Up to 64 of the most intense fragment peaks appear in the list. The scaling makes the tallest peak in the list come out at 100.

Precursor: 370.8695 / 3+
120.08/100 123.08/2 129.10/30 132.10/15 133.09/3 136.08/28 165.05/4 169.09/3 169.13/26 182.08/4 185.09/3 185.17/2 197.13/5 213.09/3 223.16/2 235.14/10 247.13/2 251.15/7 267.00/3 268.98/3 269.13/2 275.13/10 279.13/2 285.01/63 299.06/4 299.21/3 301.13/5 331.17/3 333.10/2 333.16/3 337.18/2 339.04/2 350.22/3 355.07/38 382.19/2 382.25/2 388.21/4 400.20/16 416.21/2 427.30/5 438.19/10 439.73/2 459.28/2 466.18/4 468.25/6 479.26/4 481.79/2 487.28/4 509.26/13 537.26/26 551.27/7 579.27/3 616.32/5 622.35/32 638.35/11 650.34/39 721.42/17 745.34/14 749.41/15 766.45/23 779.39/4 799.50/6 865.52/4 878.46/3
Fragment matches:
| m/z | ion |
|---|---|
| 132.10 | y(1) |
| 400.20 | b(3) |
| 537.26 | b(4) |
| 269.13 | b(4)^2 |
| 650.34 | b(5) |
| 749.41 | b(6) |
| 878.46 | b(7) |
| 439.73 | b(7)^2 |
| 382.19 | b(3)-H2O |
| 235.14 | a(2) |
| 509.26 | a(4) |
| 622.35 | a(5) |
| 721.42 | a(6) |
| 350.22 | internal HLV |
| 388.21 | internal HHL |
| 438.19 | internal YHH |
| 479.26 | internal HLVE |
| 487.28 | internal HHLV |
| 551.27 | internal YHHL |
| 136.08 | immonium Y |
Candidate: VYHHLVETL
Conf.: 99%
Other possibilities: n/a

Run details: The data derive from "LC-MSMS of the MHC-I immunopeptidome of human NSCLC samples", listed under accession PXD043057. Source organism: Homo sapiens. The sample: material: lung tumor tissue; clinical group: non-small cell lung carcinoma; extract: MHC class I immunoprecipitation (W6/32), eluted peptides. Protease digestion: not performed. What were the spectra measured on? orbitrap.